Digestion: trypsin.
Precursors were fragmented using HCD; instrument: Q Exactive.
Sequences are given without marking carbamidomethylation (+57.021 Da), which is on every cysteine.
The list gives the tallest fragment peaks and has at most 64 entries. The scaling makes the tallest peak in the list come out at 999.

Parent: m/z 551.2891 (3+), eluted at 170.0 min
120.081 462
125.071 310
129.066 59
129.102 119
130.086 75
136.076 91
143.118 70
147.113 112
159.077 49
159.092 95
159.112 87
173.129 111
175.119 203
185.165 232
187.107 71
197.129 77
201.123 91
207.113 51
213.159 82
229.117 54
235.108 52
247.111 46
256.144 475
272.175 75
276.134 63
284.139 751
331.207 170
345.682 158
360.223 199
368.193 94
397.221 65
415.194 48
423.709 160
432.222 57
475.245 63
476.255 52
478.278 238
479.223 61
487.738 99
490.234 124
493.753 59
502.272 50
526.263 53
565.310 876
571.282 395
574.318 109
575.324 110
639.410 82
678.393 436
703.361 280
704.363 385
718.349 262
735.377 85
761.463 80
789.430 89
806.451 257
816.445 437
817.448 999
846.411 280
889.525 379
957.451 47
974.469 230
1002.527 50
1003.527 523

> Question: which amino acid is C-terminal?
Arginine (R).

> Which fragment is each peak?
imm F	120.081
a2+	159.077
y1+	175.119
y3+	331.207
b7-NH3++	415.194
b7++	423.709
y4+	478.278
b8-NH3++	479.223
b8++	487.738
y5+	565.310
b5+	571.282
y6+	678.393
b6+	718.349
y7-NH3+	789.430
y7+	806.451
b7+	846.411
b8-NH3+	957.451
b8+	974.469

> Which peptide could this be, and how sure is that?
ADRLDFQQLSFGVR
Certainty: 99%

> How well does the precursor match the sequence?
Error -1.4 ppm vs. calculated m/z 551.2899.

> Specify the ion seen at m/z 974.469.
At m/z 974.469: b8+, corresponding to the first 8 residues (ADRLDFQQ), charge 1+.

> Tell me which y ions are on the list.
y1, y3, y4, y5, y6 and y7.

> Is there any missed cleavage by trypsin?
Yes; the enzyme missed 1, after R3.